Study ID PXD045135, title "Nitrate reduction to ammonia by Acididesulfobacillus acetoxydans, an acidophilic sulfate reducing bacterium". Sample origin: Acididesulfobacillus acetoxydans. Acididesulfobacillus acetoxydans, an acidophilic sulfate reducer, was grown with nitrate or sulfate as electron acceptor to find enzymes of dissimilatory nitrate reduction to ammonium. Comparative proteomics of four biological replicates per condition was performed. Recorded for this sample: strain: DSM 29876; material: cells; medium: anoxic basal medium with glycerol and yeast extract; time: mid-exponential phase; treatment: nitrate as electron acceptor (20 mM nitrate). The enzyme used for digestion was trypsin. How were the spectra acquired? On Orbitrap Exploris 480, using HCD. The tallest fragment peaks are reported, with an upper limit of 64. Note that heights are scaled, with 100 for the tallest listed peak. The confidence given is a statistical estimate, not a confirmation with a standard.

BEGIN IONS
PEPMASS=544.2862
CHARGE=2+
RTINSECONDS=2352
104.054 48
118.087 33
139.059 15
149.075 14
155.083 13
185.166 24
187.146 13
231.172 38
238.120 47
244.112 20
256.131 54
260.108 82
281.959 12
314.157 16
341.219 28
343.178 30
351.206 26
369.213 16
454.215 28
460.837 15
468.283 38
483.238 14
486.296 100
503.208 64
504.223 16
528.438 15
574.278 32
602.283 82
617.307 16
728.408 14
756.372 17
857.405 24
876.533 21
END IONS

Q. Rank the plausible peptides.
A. MQWGVPGTLV [99%]

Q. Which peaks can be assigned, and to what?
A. {"486.296": "y5", "260.108": "b2", "602.283": "b5", "503.208": "b4", "256.131": "int. PGT", "104.054": "Imm-M", "238.120": "int. PGT-H2O", "468.283": "y5-H2O", "231.172": "y2", "118.087": "y1", "343.178": "int. WGV", "857.405": "b8", "244.112": "int. WG", "369.213": "int. PGTL", "155.083": "int. PG"}

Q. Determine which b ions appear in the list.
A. b2, b4, b5 and b8.

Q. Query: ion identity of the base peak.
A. The peak at m/z 486.296 is assigned to y5, which represents the last 5 residues (PGTLV), charge 1+.

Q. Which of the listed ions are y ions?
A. y1, y2 and y5.